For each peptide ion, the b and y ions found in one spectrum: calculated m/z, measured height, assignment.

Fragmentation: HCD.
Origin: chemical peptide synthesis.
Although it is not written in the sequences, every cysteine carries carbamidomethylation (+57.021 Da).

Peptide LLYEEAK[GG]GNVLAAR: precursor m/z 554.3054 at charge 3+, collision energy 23
175.119/0.020 [y1+]
215.642/0.010 [y4++]
227.175/0.240 [b2+]
246.156/0.020 [y2+]
317.193/0.110 [y3+]
390.239/0.030 [b3+]
430.277/0.230 [y4+]
471.778/0.040 [y8++]
481.253/0.010 [b7++]
507.296/0.050 [y9++]
519.281/0.020 [b4+]
529.346/0.050 [y5+]
566.785/0.020 [b9++]
571.817/0.090 [y10++]
616.320/0.060 [b10++]
636.339/0.130 [y11++]
643.389/0.030 [y6+]
648.324/0.020 [b5+]
700.410/0.140 [y7+]
717.870/1.000 [y12++]
719.361/0.030 [b6+]
774.412/0.120 [y13++]
942.548/0.020 [y8+]
961.499/0.010 [b7+]
1013.585/0.020 [y9+]
1018.520/0.010 [b8+]
1132.563/0.010 [b9+]

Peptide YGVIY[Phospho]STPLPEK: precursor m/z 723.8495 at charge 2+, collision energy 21
147.113/0.070 [y1+]
221.092/0.220 [b2+]
276.155/0.020 [y2+]
320.160/0.640 [b3+]
373.208/0.720 [y3+]
433.245/0.290 [b4+]
486.292/0.020 [y4+]
564.273/1.000 [y9++]
583.345/0.380 [y5+]
613.807/0.690 [y10++]
642.318/0.160 [y11++]
676.274/0.280 [b5+]
684.393/0.210 [y6+]
763.306/0.090 [b6+]
771.425/0.410 [y7+]
864.354/0.170 [b7+]
1014.454/0.950 [y8+]
1074.491/0.440 [b9+]
1127.538/0.830 [y9+]
1226.607/0.040 [y10+]
1283.628/0.090 [y11+]
1300.586/0.050 [b11+]

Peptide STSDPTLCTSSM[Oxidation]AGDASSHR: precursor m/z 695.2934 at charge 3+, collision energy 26
175.119/0.020 [y1+]
189.087/0.220 [b2+]
391.146/0.100 [b4+]
474.204/0.020 [y9++]
486.242/0.030 [y4+]
517.720/0.020 [y10++]
557.279/0.050 [y5+]
561.236/0.030 [y11++]
611.759/0.040 [y12++]
672.306/0.020 [y6+]
691.775/0.210 [y13++]
702.330/0.030 [b7+]
729.327/0.060 [y7+]
748.317/0.110 [y14++]
798.841/0.090 [y15++]
800.365/0.060 [y8+]
847.367/1.000 [y16++]
904.881/0.150 [y17++]
947.400/0.020 [y9+]
948.397/0.570 [y18++]
1034.432/0.030 [y10+]
1121.464/0.020 [y11+]
1222.512/0.020 [y12+]
1382.542/0.030 [y13+]

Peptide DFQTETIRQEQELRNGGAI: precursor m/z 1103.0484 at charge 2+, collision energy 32
263.103/0.050 [b2+]
391.161/0.100 [b3+]
492.209/0.040 [b4+]
587.326/0.120 [y6+]
685.860/0.050 [y12++]
700.410/0.410 [y7+]
722.299/0.040 [b6+]
742.402/0.050 [y13++]
753.347/0.040 [b12++]
792.926/0.250 [y14++]
829.453/0.060 [y8+]
857.448/0.020 [y15++]
887.940/0.190 [b14++]
944.961/0.040 [b15++]
957.511/0.140 [y9+]
972.001/0.050 [y17++]
991.484/0.060 [b8+]
1001.982/0.030 [b17++]
1045.535/1.000 [y18++]
1086.554/0.110 [y10+]
1214.612/0.060 [y11+]
1248.585/0.100 [b10+]
1505.687/0.080 [b12+]

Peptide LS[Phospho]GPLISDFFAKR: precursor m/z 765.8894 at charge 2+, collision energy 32
175.119/0.080 [y1+]
303.214/0.020 [y2+]
374.251/0.040 [y3+]
492.269/0.040 [y8++]
521.319/0.040 [y4+]
597.338/0.120 [y10++]
625.848/0.050 [y11++]
668.388/0.170 [y5+]
783.415/0.140 [y6+]
870.447/1.000 [y7+]
983.531/0.360 [y8+]
1096.615/0.080 [y9+]
1193.668/0.050 [y10+]
1250.689/0.010 [y11+]

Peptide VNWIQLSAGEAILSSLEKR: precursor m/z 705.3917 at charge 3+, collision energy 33
175.119/0.220 [y1+]
214.119/0.760 [b2+]
303.214/0.230 [y2+]
400.198/0.620 [b3+]
513.282/0.120 [b4+]
632.373/0.300 [y5+]
637.359/0.330 [y12++]
680.875/0.680 [y13++]
719.405/0.740 [y6+]
737.417/0.620 [y14++]
801.446/1.000 [y15++]
832.489/0.880 [y7+]
857.989/0.570 [y16++]
945.573/0.440 [y8+]
951.028/0.380 [y17++]
1008.050/0.110 [y18++]
1016.610/0.540 [y9+]
1202.674/0.560 [y11+]
1273.711/0.310 [y12+]
1360.743/0.570 [y13+]
1473.827/0.210 [y14+]

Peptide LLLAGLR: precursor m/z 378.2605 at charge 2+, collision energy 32
175.119/0.190 [y1+]
227.175/0.220 [b2+]
288.203/0.020 [y2+]
345.224/0.130 [y3+]
416.262/0.420 [y4+]
529.346/1.000 [y5+]
642.430/0.220 [y6+]

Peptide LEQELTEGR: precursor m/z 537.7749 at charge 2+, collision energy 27
175.119/0.020 [y1+]
232.140/0.190 [y2+]
243.134/0.560 [b2+]
288.161/0.040 [y5++]
361.183/0.220 [y3+]
371.193/0.200 [b3+]
416.712/0.340 [y7++]
462.231/0.610 [y4+]
481.233/0.050 [y8++]
500.235/0.130 [b4+]
575.315/0.470 [y5+]
613.319/0.040 [b5+]
704.357/0.560 [y6+]
714.367/0.020 [b6+]
832.416/1.000 [y7+]
961.458/0.160 [y8+]

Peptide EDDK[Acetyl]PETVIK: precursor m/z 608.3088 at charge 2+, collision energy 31
147.113/0.100 [y1+]
245.077/0.020 [b2+]
260.197/0.080 [y2+]
343.708/0.020 [y6++]
359.265/0.040 [y3+]
428.761/0.050 [y7++]
460.313/0.090 [y4+]
530.209/0.020 [b4+]
589.356/0.050 [y5+]
686.408/1.000 [y6+]
856.514/0.050 [y7+]
971.541/0.050 [y8+]

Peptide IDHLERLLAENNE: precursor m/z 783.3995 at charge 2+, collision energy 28
148.060/0.090 [y1+]
229.118/0.040 [b2+]
262.103/0.390 [y2+]
366.177/0.630 [b3+]
376.146/0.370 [y3+]
382.706/0.040 [b6++]
439.248/0.140 [b7++]
479.261/0.190 [b4+]
495.790/0.170 [b8++]
505.189/0.170 [y4+]
531.309/0.240 [b9++]
576.226/0.270 [y5+]
595.830/0.560 [b10++]
608.304/0.140 [b5+]
652.852/0.540 [b11++]
669.344/0.620 [y11++]
689.310/0.070 [y6+]
709.873/0.450 [b12++]
726.857/0.170 [y12++]
764.405/0.190 [b6+]
802.394/0.040 [y7+]
877.489/0.300 [b7+]
958.495/0.130 [y8+]
990.573/1.000 [b8+]
1061.610/0.560 [b9+]
1087.538/0.300 [y9+]
1190.653/0.540 [b10+]
1200.622/0.230 [y10+]
1304.696/0.240 [b11+]
1337.681/0.040 [y11+]
1418.739/0.020 [b12+]

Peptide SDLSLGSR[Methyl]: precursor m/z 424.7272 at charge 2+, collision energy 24
189.135/0.020 [y1+]
203.066/0.250 [b2+]
223.640/0.010 [y4++]
276.167/0.030 [y2+]
316.150/0.150 [b3+]
323.698/0.090 [y6++]
333.188/0.500 [y3+]
403.182/0.100 [b4+]
446.272/0.480 [y4+]
516.266/0.020 [b5+]
533.304/1.000 [y5+]
646.388/0.390 [y6+]
761.415/0.030 [y7+]

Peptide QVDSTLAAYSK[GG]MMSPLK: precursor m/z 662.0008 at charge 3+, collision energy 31
147.113/0.510 [y1+]
228.134/0.300 [b2+]
260.197/0.190 [y2+]
357.250/0.580 [y3+]
444.282/0.670 [y4+]
474.754/0.220 [y7++]
518.270/0.450 [y8++]
575.322/0.430 [y5+]
599.802/0.630 [y9++]
635.320/0.430 [y10++]
644.325/0.200 [b6+]
670.839/0.390 [y11++]
706.363/0.820 [y6+]
715.362/0.200 [b7+]
727.381/0.260 [y12++]
777.905/0.240 [y13++]
821.421/0.110 [y14++]
878.934/0.250 [y15++]
948.501/0.450 [y7+]
1035.533/1.000 [y8+]
1198.596/0.420 [y9+]
1269.633/0.300 [y10+]
1340.670/0.210 [y11+]